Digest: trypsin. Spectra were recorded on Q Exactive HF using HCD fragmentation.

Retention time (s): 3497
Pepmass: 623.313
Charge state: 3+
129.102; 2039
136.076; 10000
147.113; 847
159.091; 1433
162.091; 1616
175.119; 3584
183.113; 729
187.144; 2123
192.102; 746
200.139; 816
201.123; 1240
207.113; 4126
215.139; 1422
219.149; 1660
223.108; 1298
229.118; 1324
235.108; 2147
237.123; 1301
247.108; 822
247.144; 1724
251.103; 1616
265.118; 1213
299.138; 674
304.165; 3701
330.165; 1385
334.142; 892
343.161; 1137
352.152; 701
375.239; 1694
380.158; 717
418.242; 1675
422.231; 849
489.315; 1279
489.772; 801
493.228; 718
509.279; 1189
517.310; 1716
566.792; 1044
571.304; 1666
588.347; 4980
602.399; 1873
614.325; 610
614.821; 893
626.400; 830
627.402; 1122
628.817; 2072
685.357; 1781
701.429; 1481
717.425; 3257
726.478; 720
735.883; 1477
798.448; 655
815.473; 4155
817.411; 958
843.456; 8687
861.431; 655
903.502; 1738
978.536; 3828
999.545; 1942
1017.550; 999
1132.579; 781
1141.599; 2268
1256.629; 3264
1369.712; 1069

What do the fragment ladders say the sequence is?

The precursor appears at m/z 623.313 with charge 3+; its neutral mass is 1866.917 Da.

y series (read from the C-terminus; start 19.018, water plus a proton):
y1 175.119: +156.101 = R
y3 418.242: +243.123 = a mass that would fit D + K, or R + S
y4 517.310: +99.068 = V
y5 588.347: +71.037 = A
y6 701.429: +113.082 = L/I
y7 815.473: +114.044 = N
y8 978.536: +163.063 = Y
y9 1141.599: +163.063 = Y
y10 1256.629: +115.030 = D
y11 1369.712: +113.083 = L/I
Delta mass, final y ion to intact peptide (MH+): 498.21 = a gap, not read here

That gives <498.21>LDYYNLAV<243.123>R; these steps do not settle the rest. Any L could be I.

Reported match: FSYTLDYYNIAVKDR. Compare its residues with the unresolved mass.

FSYT accounts for the 498.21 gap (calc. 498.211).
KD accounts for the 243.123 gap (calc. 243.122).
The whole peptide comes to 1866.915 Da, against 1866.917 measured.

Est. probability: 99%
Assignments:
  175.119 y1
  418.242 y3
  517.310 y4
  588.347 y5
  701.429 y6
  815.473 y7
  978.536 y8
  489.772 y8^2+
  1141.599 y9
  571.304 y9^2+
  1256.629 y10
  628.817 y10^2+
  1369.712 y11
  685.357 y11^2+
  735.883 y12^2+
  817.411 y13^2+
  235.108 b2
  798.448 y7-17
  380.158 b3-18
  207.113 a2
  187.144 TL-28 internal
  201.123 LD-28 internal
  215.139 TL internal
  223.108 SY-28 internal
  229.118 LD internal
  237.123 YT-28 internal
  247.108 YT-18 internal
  251.103 SY internal
  265.118 YT internal
  330.165 TLD internal
  334.142 SYT-18 internal
  352.152 SYT internal
  493.228 YTLD internal
  136.076 imm Y